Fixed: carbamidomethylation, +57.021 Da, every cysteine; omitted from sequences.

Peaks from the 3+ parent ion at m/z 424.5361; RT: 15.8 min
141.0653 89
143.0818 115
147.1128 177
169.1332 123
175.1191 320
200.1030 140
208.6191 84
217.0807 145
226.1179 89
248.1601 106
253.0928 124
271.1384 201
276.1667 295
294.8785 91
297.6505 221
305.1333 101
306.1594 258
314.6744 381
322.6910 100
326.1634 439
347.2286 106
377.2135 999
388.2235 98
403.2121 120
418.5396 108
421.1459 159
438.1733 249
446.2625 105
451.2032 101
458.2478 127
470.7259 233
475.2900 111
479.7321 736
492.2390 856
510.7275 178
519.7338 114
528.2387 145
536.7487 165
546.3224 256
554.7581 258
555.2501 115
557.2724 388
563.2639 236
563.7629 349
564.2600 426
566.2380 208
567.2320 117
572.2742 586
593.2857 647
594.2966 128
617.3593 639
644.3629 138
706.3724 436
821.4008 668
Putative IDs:
1) GAANHDLTDTTR (high, 99%)
PTMs: none
Chemical formula: C50H82N18O21
Theoretical neutral mass: 1270.5902 Da
Precursor mass error: -2.9 ppm
Protein: DISP complex protein LRCH3 isoform X8 (Lrch3, A0A8C2MAN6)
Neutral mass: 1270.586 Da
Ion assignments:
143.0818 internal AA
175.1191 y1
200.1030 b3
217.0807 internal TD
253.0928 internal HD
276.1667 y2
377.2135 y3
438.1733 internal ANHD
451.2032 b5
470.7259 y8-H2O(2+)
479.7321 y8(2+)
492.2390 y4
528.2387 y9-NH3(2+)
536.7487 y9(2+)
563.2639 y10-H2O(2+)
563.7629 y10-NH3(2+)
564.2600 y10-NH3(2+) isotope
566.2380 b6
572.2742 y10(2+)
593.2857 y5
706.3724 y6
821.4008 y7
Likely also present: ADKNQVAAQVTK, 3+, precursor 424.90. Ions: y1 147.1128, y2 248.1601, y3 347.2286, y4 475.2900, y5 546.3224, y6 617.3593

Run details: The sample under study is from Cricetulus griseus. Recorded for this sample: strain: CHO-K1 (monoclonal antibody producing); material: cells; medium: SFM-II; treatment: temperature shift to 31 °C. Digestion: trypsin. The peptide ions were fragmented by HCD; the mass spectrometer was Orbitrap Eclipse.